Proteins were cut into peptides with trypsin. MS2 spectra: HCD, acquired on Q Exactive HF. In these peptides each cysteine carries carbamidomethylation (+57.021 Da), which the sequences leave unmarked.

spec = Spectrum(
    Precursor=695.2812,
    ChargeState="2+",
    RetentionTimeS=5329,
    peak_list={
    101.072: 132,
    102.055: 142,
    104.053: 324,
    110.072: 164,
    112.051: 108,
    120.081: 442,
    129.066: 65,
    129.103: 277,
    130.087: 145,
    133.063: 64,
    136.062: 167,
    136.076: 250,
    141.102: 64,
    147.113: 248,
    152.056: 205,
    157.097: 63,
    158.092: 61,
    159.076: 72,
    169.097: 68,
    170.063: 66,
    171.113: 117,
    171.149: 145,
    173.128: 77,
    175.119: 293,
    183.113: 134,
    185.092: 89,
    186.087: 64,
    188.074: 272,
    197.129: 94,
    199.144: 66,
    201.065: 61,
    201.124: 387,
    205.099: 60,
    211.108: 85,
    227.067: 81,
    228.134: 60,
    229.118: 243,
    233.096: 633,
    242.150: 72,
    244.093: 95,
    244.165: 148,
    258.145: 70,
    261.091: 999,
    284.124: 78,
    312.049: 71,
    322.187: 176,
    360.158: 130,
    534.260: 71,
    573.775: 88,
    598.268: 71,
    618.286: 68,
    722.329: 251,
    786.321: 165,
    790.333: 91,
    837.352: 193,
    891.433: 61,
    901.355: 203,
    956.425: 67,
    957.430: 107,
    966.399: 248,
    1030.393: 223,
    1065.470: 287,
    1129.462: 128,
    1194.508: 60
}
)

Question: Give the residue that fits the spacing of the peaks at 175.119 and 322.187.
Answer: gap=147.068; residue=phenylalanine (F); residue mass=147.068

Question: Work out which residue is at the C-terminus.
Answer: Arginine (R).

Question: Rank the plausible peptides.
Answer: MEVEDGMM(+15.99)EFR
Conf.: 90%
Other possibilities: MEVEDGM(+15.99)MEFR, probability 10%

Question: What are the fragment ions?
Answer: 102.055 [imm(E)]; 104.053 [imm(M)]; 120.081 [imm(F)]; 158.092 [y1-NH3+]; 175.119 [y1+]; 233.096 [a2+]; 261.091 [b2+]; 322.187 [y2+]; 360.158 [b3+]; 598.268 [y4+]; 722.329 [y6-CH4SO+]; 786.321 [y6+]; 837.352 [y7-CH4SO+]; 901.355 [y7+]; 966.399 [y8-CH4SO+]; 1030.393 [y8+]; 1065.470 [y9-CH4SO+]; 1129.462 [y9+]; 1194.508 [y10-CH4SO+]

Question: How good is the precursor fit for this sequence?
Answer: Against the calculated m/z of 695.2778, the error is +4.9 ppm.